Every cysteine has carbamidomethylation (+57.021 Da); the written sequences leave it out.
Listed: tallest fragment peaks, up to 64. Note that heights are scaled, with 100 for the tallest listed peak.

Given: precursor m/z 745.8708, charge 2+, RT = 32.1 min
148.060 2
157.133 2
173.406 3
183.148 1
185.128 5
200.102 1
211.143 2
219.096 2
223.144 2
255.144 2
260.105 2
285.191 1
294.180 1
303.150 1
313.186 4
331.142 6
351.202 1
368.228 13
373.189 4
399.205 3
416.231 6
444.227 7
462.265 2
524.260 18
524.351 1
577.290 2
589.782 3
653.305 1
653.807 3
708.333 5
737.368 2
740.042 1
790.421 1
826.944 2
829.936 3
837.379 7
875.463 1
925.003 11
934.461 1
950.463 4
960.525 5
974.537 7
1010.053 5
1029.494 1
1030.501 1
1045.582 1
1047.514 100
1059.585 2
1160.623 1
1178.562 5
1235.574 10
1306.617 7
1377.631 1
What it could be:
- LAAGMPLQ[Deamidated]MDSTVR: 99%
Formula: C62H107N17O21S2
Explained intensity: 73%
Cleavages seen: 10 of 13
Source protein: Endolytic murein transglycosylase (mltG, A0A0D8FXI7)
Residues: 237-250
Precursor neutral mass: 1489.727 Da
Order not fixed by the main ion series: S11-R14
Ion assignments: {"y4+": 462.265, "y5+": 577.290, "y6+": 708.333, "y7+": 837.379, "y8+": 950.463, "y9+": 1047.514, "y9++": 524.260, "y10+": 1178.562, "y10++": 589.782, "y11+": 1235.574, "y12+": 1306.617, "y12++": 653.807, "y13+": 1377.631, "b2+": 185.128, "b4+": 313.186, "b5+": 444.227, "y9-NH3+": 1030.501, "a2+": 157.133, "a4+": 285.191, "a5+": 416.231, "precursor-NH3++": 737.368, "internal PL-CO": 183.148, "internal AAG": 200.102, "internal PL": 211.143, "internal AGM": 260.105, "internal AAGM": 331.142, "internal GMPL": 399.205}

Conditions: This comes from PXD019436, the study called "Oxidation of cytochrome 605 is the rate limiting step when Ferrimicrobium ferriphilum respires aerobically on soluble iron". Sample organism: Ferrimicrobium acidiphilum DSM 19497. Experimental condition: strain: DSM 19497; material: cells. Protease used: trypsin. Mass spectrometer Orbitrap Fusion, fragmentation HCD.